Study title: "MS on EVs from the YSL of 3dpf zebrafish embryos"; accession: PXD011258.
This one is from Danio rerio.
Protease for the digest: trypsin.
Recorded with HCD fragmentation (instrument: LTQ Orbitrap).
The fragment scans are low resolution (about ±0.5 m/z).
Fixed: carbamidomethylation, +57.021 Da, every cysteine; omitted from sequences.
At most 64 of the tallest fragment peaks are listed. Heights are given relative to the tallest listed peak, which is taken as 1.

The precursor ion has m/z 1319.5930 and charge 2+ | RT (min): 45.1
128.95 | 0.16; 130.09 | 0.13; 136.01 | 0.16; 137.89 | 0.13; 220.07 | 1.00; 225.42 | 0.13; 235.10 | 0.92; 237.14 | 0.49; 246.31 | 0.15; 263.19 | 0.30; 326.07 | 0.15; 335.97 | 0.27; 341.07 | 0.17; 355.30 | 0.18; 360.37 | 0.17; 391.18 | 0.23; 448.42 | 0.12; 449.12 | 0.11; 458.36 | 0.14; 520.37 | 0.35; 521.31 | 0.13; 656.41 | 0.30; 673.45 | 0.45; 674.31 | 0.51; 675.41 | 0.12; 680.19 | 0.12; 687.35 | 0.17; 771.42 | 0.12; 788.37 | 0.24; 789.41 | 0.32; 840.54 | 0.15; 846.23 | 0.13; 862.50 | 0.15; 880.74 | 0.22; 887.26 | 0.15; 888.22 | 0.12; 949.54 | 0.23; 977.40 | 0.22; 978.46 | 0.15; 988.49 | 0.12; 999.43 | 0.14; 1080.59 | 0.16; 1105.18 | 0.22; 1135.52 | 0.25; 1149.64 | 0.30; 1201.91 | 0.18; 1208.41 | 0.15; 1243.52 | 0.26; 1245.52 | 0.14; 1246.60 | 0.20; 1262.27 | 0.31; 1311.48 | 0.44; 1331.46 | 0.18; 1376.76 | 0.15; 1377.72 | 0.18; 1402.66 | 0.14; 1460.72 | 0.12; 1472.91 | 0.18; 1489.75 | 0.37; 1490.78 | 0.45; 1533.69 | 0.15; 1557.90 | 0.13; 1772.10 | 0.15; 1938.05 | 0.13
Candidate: [+26.0157]-VHKECCHGDLLECADDRADLAK
How sure: 0.80
Labelled peaks: 235.10 is a2 | 673.45 is y6 | 1311.48 is prec-NH3²⁺ | 1489.75 is y13 | 520.37 is b4 | 1262.27 is b10 | 263.19 is b2 | 1149.64 is b9 | 656.41 is y6-NH3 | 788.37 is y7 | 949.54 is a7 | 391.18 is b3 | 977.40 is b7 | 1246.60 is y11-NH3 or b21²⁺ | 1376.76 is y12 | 978.46 is b7 M+1 | 840.54 is b6 | 1245.52 is b10-NH3 or y11-H2O | 521.31 is b4 M+1 | 680.19 is b5 | 771.42 is y7-NH3